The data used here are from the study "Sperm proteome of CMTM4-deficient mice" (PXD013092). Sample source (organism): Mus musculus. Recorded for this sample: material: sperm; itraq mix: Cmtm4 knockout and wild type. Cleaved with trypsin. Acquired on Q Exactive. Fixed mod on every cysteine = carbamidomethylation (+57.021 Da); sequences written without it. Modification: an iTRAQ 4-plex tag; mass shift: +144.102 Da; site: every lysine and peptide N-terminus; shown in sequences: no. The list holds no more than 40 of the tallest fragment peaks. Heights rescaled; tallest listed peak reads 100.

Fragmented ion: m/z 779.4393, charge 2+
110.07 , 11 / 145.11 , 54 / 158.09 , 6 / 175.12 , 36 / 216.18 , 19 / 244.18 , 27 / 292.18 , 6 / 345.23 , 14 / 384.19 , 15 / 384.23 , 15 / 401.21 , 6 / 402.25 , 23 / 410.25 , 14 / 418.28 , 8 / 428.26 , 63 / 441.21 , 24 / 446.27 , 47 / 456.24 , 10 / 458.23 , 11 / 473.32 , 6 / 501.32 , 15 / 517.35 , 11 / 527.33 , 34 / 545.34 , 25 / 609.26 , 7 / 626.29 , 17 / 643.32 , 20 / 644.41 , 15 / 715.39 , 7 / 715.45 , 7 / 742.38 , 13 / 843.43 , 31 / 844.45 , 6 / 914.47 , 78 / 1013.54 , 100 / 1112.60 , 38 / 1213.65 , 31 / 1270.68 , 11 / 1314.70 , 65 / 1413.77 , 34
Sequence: VTTVVATVGQGPER
Confidence: high
Elemental formula: C64[13C]3H116N19[15N]O22 | Cleavages seen: 11 of 13 | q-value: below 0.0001 | Protein match: Glycogen synthase kinase-3 alpha (Gsk3a, Q2NL51) | Species: Mus musculus | Measured neutral mass: 1556.864 Da
Fragment matches: whole tag = 145.11; y1-NH3 = 158.09; y1 = 175.12; a1 = 216.18; b1 = 244.18; b2 = 345.23; y3-NH3 = 384.19; y3 = 401.21; a3 = 418.28; b3-H2O = 428.26; y4-NH3 = 441.21; b3 = 446.27; y4 = 458.23; a4 = 517.35; b4-H2O = 527.33; b4 = 545.34; y6-NH3 = 626.29; y6 = 643.32; b5 = 644.41; b6 = 715.45; y7 = 742.38; y8 = 843.43; y9 = 914.47; y10 = 1013.54; y11 = 1112.60; y12 = 1213.65; y13 = 1314.70